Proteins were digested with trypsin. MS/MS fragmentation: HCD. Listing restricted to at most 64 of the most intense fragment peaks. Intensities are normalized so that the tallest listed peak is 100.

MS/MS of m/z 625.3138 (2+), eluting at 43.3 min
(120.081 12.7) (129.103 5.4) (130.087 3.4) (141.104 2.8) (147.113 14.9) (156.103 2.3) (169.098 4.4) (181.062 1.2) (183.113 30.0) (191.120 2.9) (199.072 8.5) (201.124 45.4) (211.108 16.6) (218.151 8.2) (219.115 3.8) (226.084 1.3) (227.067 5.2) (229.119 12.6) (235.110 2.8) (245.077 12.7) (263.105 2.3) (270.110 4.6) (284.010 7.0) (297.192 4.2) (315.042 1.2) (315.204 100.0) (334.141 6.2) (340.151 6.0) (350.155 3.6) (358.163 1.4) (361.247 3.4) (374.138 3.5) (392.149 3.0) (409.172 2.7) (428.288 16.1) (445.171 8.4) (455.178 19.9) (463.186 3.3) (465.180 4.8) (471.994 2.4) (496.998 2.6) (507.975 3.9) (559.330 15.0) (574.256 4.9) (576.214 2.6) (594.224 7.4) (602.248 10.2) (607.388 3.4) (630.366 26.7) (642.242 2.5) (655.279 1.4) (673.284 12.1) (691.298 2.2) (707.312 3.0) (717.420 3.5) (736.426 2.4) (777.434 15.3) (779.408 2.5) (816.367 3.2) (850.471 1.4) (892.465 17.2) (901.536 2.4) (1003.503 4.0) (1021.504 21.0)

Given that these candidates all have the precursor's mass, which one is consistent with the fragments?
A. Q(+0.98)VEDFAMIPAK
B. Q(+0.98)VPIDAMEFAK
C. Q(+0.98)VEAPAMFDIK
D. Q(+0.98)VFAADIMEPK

A: Q(+0.98)VEDFAMIPAK.

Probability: 0.99
Peak labels: {"y1+": 147.113, "y2+": 218.151, "y3+": 315.204, "y4+": 428.288, "y5+": 559.330, "y6+": 630.366, "y7+": 777.434, "y8+": 892.465, "y9+": 1021.504, "b2+": 229.119, "b3+": 358.163, "b6+": 691.298, "y1-H2O+": 129.103, "y1-NH3+": 130.087, "y3-H2O+": 297.192, "y9-H2O+": 1003.503, "b2-H2O+": 211.108, "b3-H2O+": 340.151, "b4-H2O+": 455.178, "b5-H2O+": 602.248, "b6-H2O+": 673.284, "a2+": 201.124, "internal PA-CO": 141.104, "internal PA": 169.098, "internal FA-CO": 191.120, "internal FA": 219.115, "internal ED-H2O": 227.067, "internal DF-CO": 235.110, "internal ED": 245.077, "internal DF": 263.105, "internal DFA": 334.141, "internal FAM": 350.155, "internal EDF-H2O": 374.138, "internal EDF": 392.149, "internal EDFA": 463.186, "internal DFAM": 465.180, "imm F": 120.081}